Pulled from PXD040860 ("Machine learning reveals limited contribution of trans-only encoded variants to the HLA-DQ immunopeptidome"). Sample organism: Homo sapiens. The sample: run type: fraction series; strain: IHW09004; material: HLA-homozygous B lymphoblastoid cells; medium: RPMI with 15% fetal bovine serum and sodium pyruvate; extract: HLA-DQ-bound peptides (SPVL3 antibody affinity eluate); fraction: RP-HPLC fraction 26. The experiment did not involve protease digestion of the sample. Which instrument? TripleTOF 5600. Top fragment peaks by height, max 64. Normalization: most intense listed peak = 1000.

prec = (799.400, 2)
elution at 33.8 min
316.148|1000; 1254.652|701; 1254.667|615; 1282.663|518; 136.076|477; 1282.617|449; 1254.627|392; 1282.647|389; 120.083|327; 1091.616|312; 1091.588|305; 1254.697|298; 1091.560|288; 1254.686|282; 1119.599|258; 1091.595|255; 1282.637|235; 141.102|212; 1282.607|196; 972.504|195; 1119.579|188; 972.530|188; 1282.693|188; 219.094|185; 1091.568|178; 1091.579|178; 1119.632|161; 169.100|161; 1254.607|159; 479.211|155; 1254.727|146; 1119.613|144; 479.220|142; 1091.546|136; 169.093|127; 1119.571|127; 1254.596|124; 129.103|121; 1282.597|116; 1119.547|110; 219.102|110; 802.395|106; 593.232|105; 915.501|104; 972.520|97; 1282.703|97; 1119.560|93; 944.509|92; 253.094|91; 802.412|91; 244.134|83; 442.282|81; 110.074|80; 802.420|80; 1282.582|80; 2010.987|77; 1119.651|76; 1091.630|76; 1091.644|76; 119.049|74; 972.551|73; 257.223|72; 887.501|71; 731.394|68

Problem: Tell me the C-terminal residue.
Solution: It is glutamate (E).

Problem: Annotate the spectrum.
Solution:
| m/z | ion |
|---|---|
| 120.083 | imm(F) |
| 136.076 | imm(Y) |
| 219.094 | y2 |
| 316.148 | y3 |
| 442.282 | b4 |
| 479.211 | y4 |
| 479.220 | int(FYPA) |
| 802.395 | b7 |
| 887.501 | a8 |
| 915.501 | b8 |
| 944.509 | a9 |
| 972.504 | b9 |
| 1091.579 | a10 |
| 1119.579 | b10 |
| 1254.652 | a11 |
| 1282.637 | b11 |

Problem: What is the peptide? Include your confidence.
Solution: ATLRCWALGFYPAE (prob. 0.99)

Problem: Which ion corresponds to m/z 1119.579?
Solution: The peak at m/z 1119.579 is b10: the first 10 residues (ATLRCWALGF), charge 1+.

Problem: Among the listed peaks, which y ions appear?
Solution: y2, y3 and y4.